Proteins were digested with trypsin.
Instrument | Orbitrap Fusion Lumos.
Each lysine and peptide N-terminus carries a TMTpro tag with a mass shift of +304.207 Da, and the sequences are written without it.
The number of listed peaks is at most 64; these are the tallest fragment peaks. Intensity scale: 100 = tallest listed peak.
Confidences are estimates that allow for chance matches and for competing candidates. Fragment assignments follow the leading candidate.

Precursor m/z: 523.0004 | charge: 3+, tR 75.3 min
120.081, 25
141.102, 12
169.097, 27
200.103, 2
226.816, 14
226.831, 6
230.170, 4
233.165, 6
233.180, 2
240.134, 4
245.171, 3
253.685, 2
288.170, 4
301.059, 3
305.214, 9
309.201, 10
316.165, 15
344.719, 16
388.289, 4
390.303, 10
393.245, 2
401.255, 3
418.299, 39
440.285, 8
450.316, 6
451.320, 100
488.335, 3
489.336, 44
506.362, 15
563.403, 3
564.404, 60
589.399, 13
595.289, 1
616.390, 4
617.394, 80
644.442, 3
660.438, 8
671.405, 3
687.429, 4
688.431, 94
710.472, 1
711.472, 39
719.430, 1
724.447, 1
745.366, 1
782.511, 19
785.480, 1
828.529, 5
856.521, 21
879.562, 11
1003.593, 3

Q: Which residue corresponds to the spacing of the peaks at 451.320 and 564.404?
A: The observed gap, 113.084, agrees with the residue mass of leucine or isoleucine (L/I), 113.084.

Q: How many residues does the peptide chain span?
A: 9 residues in total.

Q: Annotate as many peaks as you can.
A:
451.320 y1 +K
564.404 y2 +L
711.472 y3 +F
782.511 y4 +A
879.562 y5 +P
440.285 y5 2+
418.299 b1 +I
489.336 b2 +A
617.394 b3 +Q
688.431 b4 +A
785.480 b5 +P
856.521 b6 +A
1003.593 b7 +F
671.405 b4-NH3
390.303 a1
589.399 a3
660.438 a4
828.529 a6
141.102 int(AP-CO)
169.097 int(AP)
200.103 int(AQ)
240.134 int(APA)
316.165 int(PAF)
120.081 imm. F
305.214 whole tag

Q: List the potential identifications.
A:
#1 IAQAPAFLK (0.99)

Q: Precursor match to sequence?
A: Error +0.2 ppm vs. calculated m/z 523.0003.

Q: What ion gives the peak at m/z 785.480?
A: m/z: 785.480 | Ion: b5 | Description: the first 5 residues (IAQAP), charge 1+